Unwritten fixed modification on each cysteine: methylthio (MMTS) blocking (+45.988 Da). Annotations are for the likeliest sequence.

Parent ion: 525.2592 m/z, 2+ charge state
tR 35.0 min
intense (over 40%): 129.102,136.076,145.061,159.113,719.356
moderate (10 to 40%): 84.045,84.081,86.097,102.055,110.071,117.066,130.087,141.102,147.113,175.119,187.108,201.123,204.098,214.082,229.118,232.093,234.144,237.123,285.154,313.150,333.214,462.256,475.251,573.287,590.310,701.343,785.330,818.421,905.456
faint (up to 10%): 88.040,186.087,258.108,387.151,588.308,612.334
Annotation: 147.113 (y(1)) | 234.144 (y(2)) | 333.214 (y(3)) | 462.256 (y(4)) | 590.310 (y(5)) | 719.356 (y(6)) | 818.421 (y(7)) | 905.456 (y(8)) | 145.061 (b(2)) | 232.093 (b(3)) | 129.102 (y(1)-18) | 130.087 (y(1)-17) | 573.287 (y(5)-17) | 701.343 (y(6)-18) | 214.082 (b(3)-18) | 313.150 (b(4)-18) | 117.066 (a(2)) | 204.098 (a(3)) | 159.113 (int(SV-28)) | 187.108 (int(SV)) | 201.123 (int(VE-28)) | 229.118 (int(VE)) | 258.108 (int(EQ)) | 387.151 (int(EQE)) | 84.045 (immonium E-18) | 84.081 (immonium K-17) | 102.055 (immonium E)
Assignment: SGSVEQEVSK - 99%
Modified residues: none | Formula: C42H72N12O19 | Precursor error: +0.2 ppm | Explained intensity: 75% | Bonds covered: 8 of 9 | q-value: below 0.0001 | From protein: BEM1-interacting protein 1 (BOI1, P38041) | Observed mass: 1048.504 Da | Order not shown by the fragments: S1-G2

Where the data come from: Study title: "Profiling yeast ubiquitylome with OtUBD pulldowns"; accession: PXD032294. The sample was obtained from Saccharomyces cerevisiae. Sample details: material: whole cell lysate, affinity pulldown eluate; medium: YPD; time: mid-exponential phase. The peptides result from digestion with trypsin. What were the spectra measured on? Q Exactive.